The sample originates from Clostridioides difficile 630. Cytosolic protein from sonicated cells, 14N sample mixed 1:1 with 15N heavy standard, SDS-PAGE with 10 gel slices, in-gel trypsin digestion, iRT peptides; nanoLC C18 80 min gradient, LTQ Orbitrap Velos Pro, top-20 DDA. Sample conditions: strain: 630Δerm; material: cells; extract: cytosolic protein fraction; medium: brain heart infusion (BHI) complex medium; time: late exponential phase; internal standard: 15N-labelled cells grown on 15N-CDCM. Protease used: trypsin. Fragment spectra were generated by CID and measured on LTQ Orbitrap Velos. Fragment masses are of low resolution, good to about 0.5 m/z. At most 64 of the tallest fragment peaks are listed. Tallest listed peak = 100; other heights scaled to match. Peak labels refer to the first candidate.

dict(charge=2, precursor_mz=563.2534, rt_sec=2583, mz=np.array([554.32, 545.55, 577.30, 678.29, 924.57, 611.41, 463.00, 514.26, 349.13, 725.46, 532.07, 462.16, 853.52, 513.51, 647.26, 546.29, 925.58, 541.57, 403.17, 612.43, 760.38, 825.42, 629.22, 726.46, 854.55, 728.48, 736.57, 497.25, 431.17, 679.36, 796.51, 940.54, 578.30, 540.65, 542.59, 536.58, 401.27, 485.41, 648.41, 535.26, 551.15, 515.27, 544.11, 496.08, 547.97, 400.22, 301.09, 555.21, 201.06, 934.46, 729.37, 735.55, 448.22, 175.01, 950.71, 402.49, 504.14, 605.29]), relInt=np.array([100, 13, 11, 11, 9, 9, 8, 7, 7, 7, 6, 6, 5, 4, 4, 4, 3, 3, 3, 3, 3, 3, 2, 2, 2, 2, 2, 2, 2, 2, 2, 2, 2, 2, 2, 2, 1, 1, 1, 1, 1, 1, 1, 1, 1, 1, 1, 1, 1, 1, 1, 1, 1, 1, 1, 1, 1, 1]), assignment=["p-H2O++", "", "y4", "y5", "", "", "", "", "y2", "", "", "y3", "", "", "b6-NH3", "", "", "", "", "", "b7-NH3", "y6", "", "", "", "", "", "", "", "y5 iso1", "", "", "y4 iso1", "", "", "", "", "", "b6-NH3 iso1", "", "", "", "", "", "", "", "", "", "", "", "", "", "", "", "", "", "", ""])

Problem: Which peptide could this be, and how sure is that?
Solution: QGDFTDLC[Propionamide]R (confidence 99%)

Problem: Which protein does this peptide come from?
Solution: Threonine--tRNA ligase (thrS, Q189B8), residues 174 to 182.